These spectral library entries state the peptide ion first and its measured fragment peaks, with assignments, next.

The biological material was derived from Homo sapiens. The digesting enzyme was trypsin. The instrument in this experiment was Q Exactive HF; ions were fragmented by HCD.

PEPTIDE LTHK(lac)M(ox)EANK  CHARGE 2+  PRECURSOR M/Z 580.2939
209.092 142
215.139 116 b2
226.119 388
239.115 196 internal TH
244.130 200 y2-NH3
261.156 391 y2
308.172 115
316.177 108
332.193 244 y3
334.188 154 b3-H2O
338.183 273 internal HK(lac)
352.198 294 b3
369.226 115
414.699 103 b6++
432.714 76
439.231 82 internal THK(lac)
441.228 977 y7-CH4SO++
461.235 130 y4
473.227 999 y7++
491.752 327 y8-CH4SO++
496.743 75
523.752 435 y8++
539.286 105
544.273 267 y5-CH4SO
548.299 430
552.314 239 b4
571.285 125 precursor-H2O++
608.273 202 y5
685.302 114
699.352 78 b5
735.343 77
744.392 443 y6-CH4SO
800.336 100
808.390 405 y6
828.386 171 b6
835.428 89 b7-CH4SO
881.449 274 y7-CH4SO
899.434 156 b7
945.442 239 y7
1014.460 100
Estimated confidence: highly likely, 90%

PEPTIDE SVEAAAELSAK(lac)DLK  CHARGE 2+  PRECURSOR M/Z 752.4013
260.196 358 y2
316.150 775 b3
369.178 302 b4-H2O
375.226 306 y3
387.187 612 b4
440.212 485 b5-H2O
575.340 438 y4
584.534 341
733.406 844 y6
846.489 999 y7
975.536 613 y8
1046.577 905 y9
1047.566 533
Estimated confidence: highly likely, 90%